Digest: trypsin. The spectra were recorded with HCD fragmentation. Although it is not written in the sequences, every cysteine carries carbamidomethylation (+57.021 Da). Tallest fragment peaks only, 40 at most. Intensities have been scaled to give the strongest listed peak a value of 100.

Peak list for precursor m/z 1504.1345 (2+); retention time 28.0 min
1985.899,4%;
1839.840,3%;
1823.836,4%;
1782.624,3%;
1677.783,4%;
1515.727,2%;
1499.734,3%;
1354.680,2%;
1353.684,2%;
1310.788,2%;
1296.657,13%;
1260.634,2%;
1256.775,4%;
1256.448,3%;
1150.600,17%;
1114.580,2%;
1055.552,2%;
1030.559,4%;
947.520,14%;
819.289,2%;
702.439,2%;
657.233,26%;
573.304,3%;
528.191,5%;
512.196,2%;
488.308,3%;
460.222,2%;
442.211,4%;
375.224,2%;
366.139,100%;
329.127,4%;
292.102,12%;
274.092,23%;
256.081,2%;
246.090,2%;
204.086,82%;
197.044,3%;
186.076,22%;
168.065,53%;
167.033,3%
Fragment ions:
* 375.224 = y3
* 488.308 = y4
* 702.439 = y6
* 246.090 = b2
* 460.222 = b4
* 573.304 = b5
* 329.127 = b3-18
* 442.211 = b4-18
* 168.065 = ox HexNAc-2H2O
* 186.076 = ox HexNAc-H2O
* 204.086 = ox HexNAc
* 274.092 = ox NeuAc-H2O
* 292.102 = ox NeuAc
* 366.139 = ox HexHexNAc
* 512.196 = ox HexHexNAcFuc
* 528.191 = ox Hex2HexNAc
* 657.233 = ox HexHexNAcNeuAc
* 947.520 = Y0
* 1150.600 = Y1
* 1296.657 = Y1+Fuc
* 1353.684 = Y2
* 1499.734 = Y2+Fuc
* 1515.727 = Y3
* 1677.783 = Y4
* 1839.840 = Y5
* 1354.680 = Y2+i
Putative peptide: N[+2059.7349]MTLLVEK
Posterior probability: 90%
Chemical formula: C120H203N15O70S | Calculated mass: 3006.2507 Da | Precursor error: +1.2 ppm | Bond coverage: 3 of 7 | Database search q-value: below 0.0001 | Neutral mass: 3006.254 Da | Order taken from the database: N1-M2, T3-L4, V6-K8